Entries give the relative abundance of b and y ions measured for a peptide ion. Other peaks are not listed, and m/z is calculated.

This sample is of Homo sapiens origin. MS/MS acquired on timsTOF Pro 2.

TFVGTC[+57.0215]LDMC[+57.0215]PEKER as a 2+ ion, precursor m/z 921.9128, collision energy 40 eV
[405.213, 3437] = b4
[506.261, 7187] = b5
[658.352, 6874] = y5
[894.403, 3125] = b8
[1064.450, 9374] = y8
[1185.474, 7187] = b10
[1438.612, 3750] = y11
[1495.634, 9999] = y12

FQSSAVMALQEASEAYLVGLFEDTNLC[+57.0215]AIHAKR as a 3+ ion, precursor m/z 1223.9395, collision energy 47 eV
[276.134, 7236] = b2
[303.214, 9999] = y2
[363.166, 6445] = b3
[450.198, 5790] = b4
[511.310, 1316] = y4
[521.235, 6576] = b5
[592.322, 4343] = y10²⁺
[620.304, 6840] = b6
[624.394, 1710] = y5
[751.344, 5395] = b7
[787.891, 7499] = y13²⁺
[822.381, 5131] = b8
[844.433, 6313] = y14²⁺
[872.944, 6313] = y15²⁺
[935.466, 2895] = b9
[979.020, 1316] = y17²⁺
[1063.524, 1316] = b10
[1096.070, 2632] = y19²⁺
[1192.567, 1316] = b11
[1204.107, 1578] = y21²⁺
[1239.626, 6445] = y22²⁺
[1263.604, 4604] = b12
[1304.147, 3027] = y23²⁺
[1368.177, 1448] = y24²⁺
[1424.719, 6840] = y25²⁺
[1460.237, 1448] = y26²⁺
[1525.757, 4736] = y27²⁺
[1550.716, 1316] = b15
[1574.774, 1448] = y13
[1575.292, 4343] = y28²⁺
[1610.810, 2763] = y29²⁺
[1697.842, 3684] = y31²⁺

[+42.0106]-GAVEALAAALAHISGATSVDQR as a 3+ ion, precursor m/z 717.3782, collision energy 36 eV
[303.178, 4199] = y2
[517.267, 3933] = y10²⁺
[517.273, 5331] = y4
[585.797, 1466] = y11²⁺
[604.305, 1933] = y5
[621.315, 3532] = y12²⁺
[677.857, 1866] = y13²⁺
[705.353, 3000] = y6
[713.376, 1666] = y14²⁺
[748.894, 1933] = y15²⁺
[776.390, 1600] = y7
[784.413, 3466] = y16²⁺
[833.411, 2932] = y8
[840.955, 3066] = y17²⁺
[876.474, 5468] = y18²⁺
[920.443, 9999] = y9
[940.995, 4533] = y19²⁺
[1026.048, 666] = y21²⁺
[1033.527, 666] = y10
[1170.586, 867] = y11
[1241.623, 3999] = y12
[1354.707, 2134] = y13
[1496.782, 666] = y15

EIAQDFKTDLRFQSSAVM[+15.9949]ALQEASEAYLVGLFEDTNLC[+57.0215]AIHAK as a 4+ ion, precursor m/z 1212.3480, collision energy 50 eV
[442.230, 1964] = b4
[539.330, 5893] = y5
[659.344, 3034] = b11²⁺
[794.893, 5000] = y14²⁺
[812.445, 3750] = y7
[844.427, 9999] = y15²⁺
[900.969, 7499] = y16²⁺
[1048.495, 4106] = b9
[1134.570, 2678] = b20²⁺
[1142.562, 3928] = y10
[1198.599, 1964] = b21²⁺
[1271.605, 1786] = y11
[1342.155, 1964] = b24²⁺
[1406.677, 6430] = b25²⁺
[1418.673, 8036] = y12
[1455.704, 2142] = y26²⁺
[1523.727, 4284] = b27²⁺
[1588.779, 4106] = y14
[1629.803, 1786] = b29²⁺
[1658.314, 5180] = b30²⁺

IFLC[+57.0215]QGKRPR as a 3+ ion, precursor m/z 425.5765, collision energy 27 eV
[272.172, 2925] = y2
[307.198, 3056] = y5²⁺
[371.228, 5327] = y6²⁺
[428.273, 1222] = y3
[451.243, 4411] = y7²⁺
[507.785, 9999] = y8²⁺
[556.368, 1833] = y4
[581.319, 1135] = y9²⁺
[613.389, 6244] = y5
[741.448, 1921] = y6
[901.478, 524] = y7

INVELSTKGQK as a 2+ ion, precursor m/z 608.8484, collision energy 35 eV
[228.134, 6923] = b2
[327.203, 5385] = b3
[332.193, 9999] = y3
[456.245, 2636] = b4
[460.288, 1208] = y4
[561.336, 3515] = y5
[648.367, 7031] = y6
[761.452, 7909] = y7
[890.494, 5053] = y8
[942.525, 2636] = b9
[989.563, 7582] = y9
[1103.605, 1318] = y10

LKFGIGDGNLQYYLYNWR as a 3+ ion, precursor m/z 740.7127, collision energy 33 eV
[361.198, 7865] = y2
[376.198, 6401] = y5²⁺
[389.255, 2932] = b3
[446.276, 7597] = b4
[451.740, 1733] = b9²⁺
[457.730, 3867] = y6²⁺
[475.241, 9730] = y3
[508.282, 5200] = b10²⁺
[559.360, 5200] = b5
[572.311, 1333] = b11²⁺
[638.305, 9999] = y4
[653.843, 3999] = b12²⁺
[751.389, 5600] = y5
[788.430, 1333] = b8
[831.389, 6801] = y13²⁺
[902.473, 3867] = b9
[914.452, 5200] = y6
[916.442, 4665] = y15²⁺
[989.976, 3200] = y16²⁺
[1015.557, 2800] = b10
[1077.515, 6132] = y7
[1143.616, 1466] = b11
[1205.574, 6533] = y8
[1306.679, 2800] = b12
[1318.658, 2666] = y9
[1582.826, 1600] = b14
[1604.749, 3867] = y12